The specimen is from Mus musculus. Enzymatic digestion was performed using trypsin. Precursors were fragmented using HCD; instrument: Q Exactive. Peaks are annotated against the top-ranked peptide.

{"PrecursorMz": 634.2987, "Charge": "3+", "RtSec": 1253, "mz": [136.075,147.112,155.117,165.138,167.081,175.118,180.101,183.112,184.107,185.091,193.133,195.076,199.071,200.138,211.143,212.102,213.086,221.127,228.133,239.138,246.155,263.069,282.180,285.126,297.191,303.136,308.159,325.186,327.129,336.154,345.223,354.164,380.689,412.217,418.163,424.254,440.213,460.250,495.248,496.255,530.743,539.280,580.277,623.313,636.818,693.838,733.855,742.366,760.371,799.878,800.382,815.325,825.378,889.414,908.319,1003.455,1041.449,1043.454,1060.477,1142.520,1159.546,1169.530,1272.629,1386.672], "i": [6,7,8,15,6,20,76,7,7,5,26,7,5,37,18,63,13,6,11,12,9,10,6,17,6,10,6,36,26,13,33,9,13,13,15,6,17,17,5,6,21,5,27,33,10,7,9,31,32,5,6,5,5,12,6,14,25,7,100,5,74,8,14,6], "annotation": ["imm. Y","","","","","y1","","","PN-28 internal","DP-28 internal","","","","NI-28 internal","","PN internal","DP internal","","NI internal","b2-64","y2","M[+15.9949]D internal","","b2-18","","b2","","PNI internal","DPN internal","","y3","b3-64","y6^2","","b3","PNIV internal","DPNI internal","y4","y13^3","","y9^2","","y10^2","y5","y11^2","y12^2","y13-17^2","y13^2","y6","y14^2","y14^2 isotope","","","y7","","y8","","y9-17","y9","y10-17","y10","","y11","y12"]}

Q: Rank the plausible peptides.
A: {"[+42.0106]-IM[+15.9949]DPNIVGNEHYDVAR": 0.85}